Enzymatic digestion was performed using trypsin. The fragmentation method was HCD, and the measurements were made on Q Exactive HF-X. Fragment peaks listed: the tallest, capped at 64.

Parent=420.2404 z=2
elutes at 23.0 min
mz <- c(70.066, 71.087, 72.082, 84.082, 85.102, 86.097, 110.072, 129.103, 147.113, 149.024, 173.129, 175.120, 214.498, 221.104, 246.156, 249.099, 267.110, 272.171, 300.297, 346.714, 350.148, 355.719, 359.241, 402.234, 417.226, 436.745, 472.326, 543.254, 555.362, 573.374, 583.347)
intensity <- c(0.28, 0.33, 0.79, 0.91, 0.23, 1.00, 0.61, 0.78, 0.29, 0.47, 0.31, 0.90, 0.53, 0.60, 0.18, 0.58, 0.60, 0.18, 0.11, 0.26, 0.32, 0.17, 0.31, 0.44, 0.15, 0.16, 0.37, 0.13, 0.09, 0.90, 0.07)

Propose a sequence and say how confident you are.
{"EHTLLAR": 0.99}

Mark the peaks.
{"imm. L/I": 86.097, "imm. H": 110.072, "y1": 175.120, "y2": 246.156, "b2-H2O": 249.099, "b2": 267.110, "y6-H2O++": 346.714, "b3-H2O": 350.148, "y6++": 355.719, "y3": 359.241, "y4": 472.326, "y5-H2O": 555.362, "y5": 573.374}

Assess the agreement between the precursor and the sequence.
Theory gives m/z 420.2403; the error is then +0.2 ppm.

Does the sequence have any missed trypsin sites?
Zero missed sites.